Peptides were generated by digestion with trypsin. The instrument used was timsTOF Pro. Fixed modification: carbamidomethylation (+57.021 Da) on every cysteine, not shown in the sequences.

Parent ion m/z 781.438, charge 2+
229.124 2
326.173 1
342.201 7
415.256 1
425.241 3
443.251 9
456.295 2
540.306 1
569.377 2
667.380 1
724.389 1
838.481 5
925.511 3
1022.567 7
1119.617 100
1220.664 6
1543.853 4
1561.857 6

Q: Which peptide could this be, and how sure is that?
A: VELTPPSPGDIPAIR
ID confidence: confident, 99%
Other possibilities: none close

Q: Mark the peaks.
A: int. DIP = 326.17; b3 = 342.20; a4 = 415.26; b4-H2O = 425.24; b4 = 443.25; y4 = 456.30; b5 = 540.31; y5 = 569.38; y13^2+ = 667.38; b7 = 724.39; y8 = 838.48; y9 = 925.51; y10 = 1022.57; y11 = 1119.62; y12 = 1220.66; parent = 1561.86

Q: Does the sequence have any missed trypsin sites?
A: No missed sites.

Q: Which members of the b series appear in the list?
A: b3, b4, b5 and b7.

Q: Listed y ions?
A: y4, y5, y8, y9, y10, y11, y12 and y13.

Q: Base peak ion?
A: m/z 1119.617 = y11; the last 11 residues (PPSPGDIPAIR), charge 1+.